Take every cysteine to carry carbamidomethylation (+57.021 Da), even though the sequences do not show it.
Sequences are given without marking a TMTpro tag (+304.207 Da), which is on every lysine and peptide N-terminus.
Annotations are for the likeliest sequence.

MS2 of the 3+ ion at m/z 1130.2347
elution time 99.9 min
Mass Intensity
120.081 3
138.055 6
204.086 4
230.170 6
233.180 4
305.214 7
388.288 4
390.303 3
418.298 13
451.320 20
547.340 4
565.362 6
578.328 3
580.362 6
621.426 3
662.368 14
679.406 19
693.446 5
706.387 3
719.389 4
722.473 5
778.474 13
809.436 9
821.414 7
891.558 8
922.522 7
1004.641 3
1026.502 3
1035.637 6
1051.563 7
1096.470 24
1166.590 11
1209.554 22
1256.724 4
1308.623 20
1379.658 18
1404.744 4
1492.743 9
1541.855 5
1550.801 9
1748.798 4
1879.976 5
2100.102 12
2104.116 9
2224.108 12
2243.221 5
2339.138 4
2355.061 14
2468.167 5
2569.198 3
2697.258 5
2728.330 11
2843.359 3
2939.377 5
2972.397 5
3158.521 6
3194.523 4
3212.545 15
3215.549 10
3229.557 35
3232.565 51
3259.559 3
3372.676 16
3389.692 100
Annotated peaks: 451.320 y1 +K | 565.362 y2 +N | 679.406 y3 +N | 778.474 y4 +V | 891.558 y5 +L | 1004.641 y6 +L | 418.298 b1 +I | 578.328 b2 +C | 706.387 b3 +Q | 821.414 b4 +D | 1096.470 b6 +CD | 1209.554 b7 +L | 1308.623 b8 +V | 1379.658 b9 +A | 1492.743 b10 +L | 390.303 a1 | 305.214 whole tag
Likeliest peptide: ICQDCDLVALLEDDSGM(+15.99)ELLVNNK
How sure: 0.99
Modified residues: oxidation on M17 | Error: -1.0 ppm | Explained intensity: 29% | Bonds covered: 15 of 23 | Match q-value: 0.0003 | From protein: E3 ubiquitin-protein ligase UBR4 (Ubr4, Q2TL32) | Taxon: Rattus norvegicus | Neutral mass: 3387.682 Da

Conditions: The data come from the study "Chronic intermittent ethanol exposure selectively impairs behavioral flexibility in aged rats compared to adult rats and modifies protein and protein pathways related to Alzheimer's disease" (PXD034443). The sample comes from Rattus norvegicus. Sample conditions: material: hippocampus; time: aged (70 weeks old at start); tmt mix: ethanol gavage and water gavage rats; fraction: 18. Digestion enzyme: trypsin. Instrument for these spectra: Q Exactive HF.